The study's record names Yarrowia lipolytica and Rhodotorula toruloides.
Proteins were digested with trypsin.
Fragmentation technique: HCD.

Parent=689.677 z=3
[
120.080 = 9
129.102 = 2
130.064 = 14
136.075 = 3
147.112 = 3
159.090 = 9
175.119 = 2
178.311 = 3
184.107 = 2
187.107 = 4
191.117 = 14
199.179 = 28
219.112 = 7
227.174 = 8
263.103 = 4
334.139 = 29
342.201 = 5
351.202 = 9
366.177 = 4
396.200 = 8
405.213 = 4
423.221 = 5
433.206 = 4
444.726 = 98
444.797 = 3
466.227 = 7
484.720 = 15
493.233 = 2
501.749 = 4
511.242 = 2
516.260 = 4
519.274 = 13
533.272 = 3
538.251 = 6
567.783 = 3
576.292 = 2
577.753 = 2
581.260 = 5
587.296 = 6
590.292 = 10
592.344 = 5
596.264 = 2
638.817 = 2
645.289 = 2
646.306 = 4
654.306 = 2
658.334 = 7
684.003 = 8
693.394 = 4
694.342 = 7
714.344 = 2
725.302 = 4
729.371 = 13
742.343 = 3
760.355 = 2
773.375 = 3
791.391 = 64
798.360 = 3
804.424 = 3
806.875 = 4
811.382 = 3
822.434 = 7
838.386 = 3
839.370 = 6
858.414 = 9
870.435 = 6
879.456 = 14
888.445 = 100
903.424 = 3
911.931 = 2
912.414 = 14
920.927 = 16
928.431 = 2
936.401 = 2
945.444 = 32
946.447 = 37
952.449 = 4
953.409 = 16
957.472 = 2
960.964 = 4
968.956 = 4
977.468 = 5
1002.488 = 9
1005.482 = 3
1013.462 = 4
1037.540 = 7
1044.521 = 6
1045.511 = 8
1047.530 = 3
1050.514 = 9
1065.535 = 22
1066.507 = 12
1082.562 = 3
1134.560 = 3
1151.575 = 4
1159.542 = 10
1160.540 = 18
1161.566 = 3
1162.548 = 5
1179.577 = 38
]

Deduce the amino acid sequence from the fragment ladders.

The precursor appears at m/z 689.677 with charge 3+; its neutral mass is 2066.009 Da.

y series, reading in from the C-terminus, initial value water plus a proton (19.018):
y1 147.112: +128.094 = K
y3 351.202: +204.090 = a gap that could be F + G
y4 466.227: +115.025 = D
y5 581.260: +115.033 = D
y6 694.342: +113.082 = L/I
y7 791.391: +97.049 = P
y8 888.445: +97.054 = P
y9 1002.488: +114.043 = N
From the last y ion up to MH+: 1064.53 = a gap that this step does not resolve

Starting from a proton (1.007), the b series reads from the N-terminus:
b2 227.174: +226.167 = a mass that would fit L/I + L/I
b3 342.201: +115.027 = D
b5 592.344: +250.143 = a gap that could be H + L/I
b6 693.394: +101.050 = T
b7 822.434: +129.040 = E
b8 879.456: +57.022 = G
b9 1065.535: +186.079 = W
b10 1179.577: +114.042 = N

From these steps alone: (226.167 Da)D(250.143 Da)TEGWNPPLDD(204.090 Da)K. Leu and Ile weigh the same, so both are written L.

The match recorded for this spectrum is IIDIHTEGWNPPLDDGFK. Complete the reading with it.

The gap of 226.167 is II, calculated 226.168.
The gap of 250.143 is IH, calculated 250.143.
The gap of 204.090 is GF, calculated 204.090.
Its calculated mass is 2066.011 Da, and the precursor gives 2066.009.

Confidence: confident, 99%
Assignments: 147.112 is y1+; 351.202 is y3+; 466.227 is y4+; 581.260 is y5+; 694.342 is y6+; 791.391 is y7+; 396.200 is y7++; 888.445 is y8+; 444.726 is y8++; 1002.488 is y9+; 501.749 is y9++; 806.875 is y14++; 920.927 is y16++; 977.468 is y17++; 227.174 is b2+; 342.201 is b3+; 592.344 is b5+; 693.394 is b6+; 822.434 is b7+; 879.456 is b8+; 1065.535 is b9+; 533.272 is b9++; 1179.577 is b10+; 590.292 is b10++; 638.817 is b11++; 960.964 is b17++; 129.102 is y1-H2O+; 773.375 is y7-H2O+; 870.435 is y8-H2O+; 493.233 is y9-NH3++; 798.360 is y14-NH3++; 912.414 is y16-NH3++; 968.956 is y17-NH3++; 804.424 is b7-H2O+; 1047.530 is b9-H2O+; 1161.566 is b10-H2O+; 1162.548 is b10-NH3+; 952.449 is b17-NH3++; 199.179 is a2+; 1037.540 is a9+; 1151.575 is a10+; 684.003 is prec-NH3+++; 366.177 is int(DIH); 423.221 is int(PPLD); 538.251 is int(PPLDD); 645.289 is int(PLDDGF); 120.080 is Imm-F; 159.090 is Imm-W